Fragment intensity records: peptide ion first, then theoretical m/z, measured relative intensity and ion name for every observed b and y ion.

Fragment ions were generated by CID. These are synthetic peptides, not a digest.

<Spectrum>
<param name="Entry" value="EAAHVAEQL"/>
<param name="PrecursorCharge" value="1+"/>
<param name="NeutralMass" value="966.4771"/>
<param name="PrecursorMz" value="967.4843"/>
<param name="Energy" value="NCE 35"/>
<mz>838.442 836.390 767.405 708.331 696.367 579.289 559.309 508.251 460.240 409.183 389.203</mz>
<RelativeIntensity>20 1000 190 730 260 380 50 630 10 130 20</RelativeIntensity>
<ion>"y8" "b8" "y7" "b7" "y6" "b6" "y5" "b5" "y4" "b4" "y3"</ion>
</Spectrum>

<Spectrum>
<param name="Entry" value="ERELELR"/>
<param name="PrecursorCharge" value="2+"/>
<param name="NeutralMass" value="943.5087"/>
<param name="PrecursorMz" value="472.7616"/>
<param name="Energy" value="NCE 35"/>
<mz>770.404 659.372 657.320 530.330 528.278 417.246 415.194 408.240 288.203 286.151 175.119</mz>
<RelativeIntensity>90 120 820 70 120 60 30 630 1000 30 100</RelativeIntensity>
<ion>"b6" "y5" "b5" "y4" "b4" "y3" "b3" "y6^2+" "y2" "b2" "y1"</ion>
</Spectrum>

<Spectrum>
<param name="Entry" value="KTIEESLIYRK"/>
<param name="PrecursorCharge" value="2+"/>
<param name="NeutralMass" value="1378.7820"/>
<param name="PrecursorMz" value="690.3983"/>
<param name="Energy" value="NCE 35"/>
<mz>1251.694 1233.684 1150.647 1077.583 1037.563 914.519 908.520 801.435 779.477 626.351 617.346 601.319 579.361 575.827 539.295 519.285 472.277 466.277 454.764 390.242 343.234 303.214 230.150</mz>
<RelativeIntensity>140 40 150 20 200 70 190 30 170 1000 330 50 100 90 10 40 20 110 20 10 30 30 20</RelativeIntensity>
<ion>"y10" "b10" "y9" "b9" "y8" "b8" "y7" "b7" "y6" "y10^2+" "b10^2+" "b5" "y4" "y9^2+" "b9^2+" "y8^2+" "b4" "y3" "y7^2+" "y6^2+" "b3" "y2" "b2"</ion>
</Spectrum>

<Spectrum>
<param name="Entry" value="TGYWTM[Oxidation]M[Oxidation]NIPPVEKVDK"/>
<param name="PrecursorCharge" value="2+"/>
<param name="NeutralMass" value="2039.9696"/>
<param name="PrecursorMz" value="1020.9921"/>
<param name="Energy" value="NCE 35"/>
<mz>1779.844 1552.681 1533.765 1432.717 1423.638 1285.682 1138.647 1130.464 970.468 947.939 941.958 911.520 903.338 890.426 860.426 814.467 767.386 717.414 618.346 489.303 361.208</mz>
<RelativeIntensity>36 36 36 36 55 36 55 273 36 91 55 1000 18 18 73 73 36 36 36 36 18</RelativeIntensity>
<ion>"b15" "b13" "y13" "y12" "b12" "y11" "y10" "b9" "y16^2+" "b16^2+" "y15^2+" "y8" "b7" "b15^2+" "y14^2+" "y7" "y13^2+" "y6" "y5" "y4" "y3"</ion>
</Spectrum>

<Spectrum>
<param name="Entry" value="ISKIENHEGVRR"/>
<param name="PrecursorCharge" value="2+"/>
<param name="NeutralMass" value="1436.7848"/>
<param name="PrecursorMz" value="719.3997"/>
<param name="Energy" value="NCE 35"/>
<mz>1263.680 1237.676 1109.581 1107.579 1008.511 996.497 951.489 867.454 822.447 753.411 685.388 662.858 632.344 619.342 616.353 571.345 555.294 554.293 498.752 487.310 442.302 434.231 430.288 331.220 329.218</mz>
<RelativeIntensity>932 45 91 182 23 159 1000 727 205 227 273 636 614 341 68 364 318 91 159 795 477 659 91 227 91</RelativeIntensity>
<ion>"b11" "y10" "y9" "b10" "b9" "y8" "b8" "y7" "b7" "y6" "b6" "y11^2+" "b11^2+" "y10^2+" "y5" "b5" "y9^2+" "b10^2+" "y8^2+" "y4" "b4" "y7^2+" "y3" "y2" "b3"</ion>
</Spectrum>

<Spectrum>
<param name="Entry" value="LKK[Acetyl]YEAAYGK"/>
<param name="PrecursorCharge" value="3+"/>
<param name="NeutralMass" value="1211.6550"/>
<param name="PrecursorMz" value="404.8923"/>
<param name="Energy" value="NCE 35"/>
<mz>846.472 775.435 704.398 638.314 575.355 550.293 533.782 509.272 505.271 486.245 438.235 423.740 412.292 388.221 367.198 352.703 319.661 288.181 255.140 242.186 219.621 206.650 204.134 184.102 147.113</mz>
<RelativeIntensity>30 50 110 120 80 420 40 1000 40 110 720 110 30 320 670 410 20 60 100 20 50 20 130 10 20</RelativeIntensity>
<ion>"b7" "b6" "b5" "y6" "b4" "y9^2+" "b9^2+" "y5" "b8^2+" "y8^2+" "y4" "b7^2+" "b3" "b6^2+" "y3" "b5^2+" "y6^2+" "b4^2+" "y5^2+" "b2" "y4^2+" "b3^2+" "y2" "y3^2+" "y1"</ion>
</Spectrum>

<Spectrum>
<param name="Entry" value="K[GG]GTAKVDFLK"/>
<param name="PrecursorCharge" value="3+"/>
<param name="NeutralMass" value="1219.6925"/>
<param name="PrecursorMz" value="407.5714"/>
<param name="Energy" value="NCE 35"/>
<mz>978.562 961.510 820.493 814.442 749.456 699.415 621.361 600.346 537.801 522.292 489.785 481.259 472.251 461.274 410.750 407.725 407.265 375.231 350.211 311.184 300.167 261.650 260.197 204.136 201.111 147.113 130.602</mz>
<RelativeIntensity>80 70 10 40 40 60 570 220 360 650 1000 380 370 370 80 90 60 170 240 750 160 340 80 10 10 320 180</RelativeIntensity>
<ion>"y9" "b8" "y7" "b7" "y6" "b6" "y5" "b5" "b9^2+" "y4" "y9^2+" "b8^2+" "b4" "y8^2+" "y7^2+" "b7^2+" "y3" "y6^2+" "b6^2+" "y5^2+" "b2" "y4^2+" "y2" "y3^2+" "b3^2+" "y1" "y2^2+"</ion>
</Spectrum>

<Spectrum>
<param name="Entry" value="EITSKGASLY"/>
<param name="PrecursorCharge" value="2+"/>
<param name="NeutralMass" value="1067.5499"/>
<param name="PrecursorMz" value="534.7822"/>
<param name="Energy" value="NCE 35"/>
<mz>887.483 826.430 774.399 725.383 687.367 638.351 559.309 510.256 470.261 453.234 444.245 431.214 413.719 387.703 382.197 344.182 319.679 295.165 243.134 182.081</mz>
<RelativeIntensity>369 554 62 246 77 123 31 138 46 46 231 46 231 31 231 31 15 246 138 1000</RelativeIntensity>
<ion>"b9" "y8" "b8" "y7" "b7" "y6" "b5" "y5" "y9^2+" "y4" "b9^2+" "b4" "y8^2+" "b8^2+" "y3" "b3" "y6^2+" "y2" "b2" "y1"</ion>
</Spectrum>

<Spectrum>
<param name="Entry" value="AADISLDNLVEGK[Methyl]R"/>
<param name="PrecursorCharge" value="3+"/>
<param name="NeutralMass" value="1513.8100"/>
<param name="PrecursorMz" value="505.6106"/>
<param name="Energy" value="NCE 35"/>
<mz>722.394 686.875 629.362 602.362 572.820 529.304 472.762 458.225 415.248 371.193 258.108</mz>
<RelativeIntensity>50 1000 110 10 340 110 50 30 10 40 70</RelativeIntensity>
<ion>"y13^2+" "y12^2+" "y11^2+" "y5" "y10^2+" "y9^2+" "y8^2+" "b5" "y7^2+" "b4" "b3"</ion>
</Spectrum>

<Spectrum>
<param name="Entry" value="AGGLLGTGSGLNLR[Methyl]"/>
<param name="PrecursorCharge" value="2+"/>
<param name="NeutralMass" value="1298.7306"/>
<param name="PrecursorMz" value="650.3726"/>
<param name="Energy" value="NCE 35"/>
<mz>1111.611 1001.574 998.527 888.490 884.484 831.468 771.400 730.421 714.378 673.399 627.346 614.854 586.367 570.325 557.833 529.346 501.291 469.277 416.262 412.255 302.219 299.171 189.135</mz>
<RelativeIntensity>50 260 30 1000 40 240 20 500 40 170 100 20 270 150 40 70 120 90 110 280 40 160 20</RelativeIntensity>
<ion>"b13" "y10" "b12" "y9" "b11" "y8" "b10" "y7" "b9" "y6" "b8" "y13^2+" "y5" "b7" "y11^2+" "y4" "y10^2+" "b6" "y3" "b5" "y2" "b4" "y1"</ion>
</Spectrum>

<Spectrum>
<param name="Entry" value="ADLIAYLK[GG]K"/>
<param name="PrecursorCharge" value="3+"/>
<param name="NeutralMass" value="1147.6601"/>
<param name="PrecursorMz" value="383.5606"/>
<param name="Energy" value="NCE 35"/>
<mz>849.519 736.435 665.398 647.340 539.319 502.335 484.277 481.805 425.263 413.239 389.251 368.721 333.203 300.155 251.671 187.071 147.113</mz>
<RelativeIntensity>10 170 80 30 90 130 50 1000 470 40 70 550 90 100 20 180 20</RelativeIntensity>
<ion>"y6" "y5" "y4" "b6" "y8^2+" "y3" "b5" "y7^2+" "y6^2+" "b4" "y2" "y5^2+" "y4^2+" "b3" "y3^2+" "b2" "y1"</ion>
</Spectrum>

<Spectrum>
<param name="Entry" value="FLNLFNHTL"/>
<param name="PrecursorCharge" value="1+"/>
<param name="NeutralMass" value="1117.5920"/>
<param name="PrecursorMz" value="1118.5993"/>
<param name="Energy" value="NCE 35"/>
<mz>987.505 971.531 886.457 858.447 749.398 744.404 631.320 488.287 484.251 375.203 370.208</mz>
<RelativeIntensity>1000 40 730 420 80 30 70 30 190 20 50</RelativeIntensity>
<ion>"b8" "y8" "b7" "y7" "b6" "y6" "y5" "b4" "y4" "b3" "y3"</ion>
</Spectrum>

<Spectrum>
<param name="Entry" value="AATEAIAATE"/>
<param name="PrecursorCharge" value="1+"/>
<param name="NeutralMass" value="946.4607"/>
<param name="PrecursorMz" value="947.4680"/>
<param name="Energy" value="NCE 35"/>
<mz>876.431 805.394 800.415 704.346 699.367 628.330 575.304 557.293 444.209 373.172</mz>
<RelativeIntensity>50 40 730 10 1000 390 40 250 100 10</RelativeIntensity>
<ion>"y9" "y8" "b9" "y7" "b8" "b7" "y6" "b6" "b5" "b4"</ion>
</Spectrum>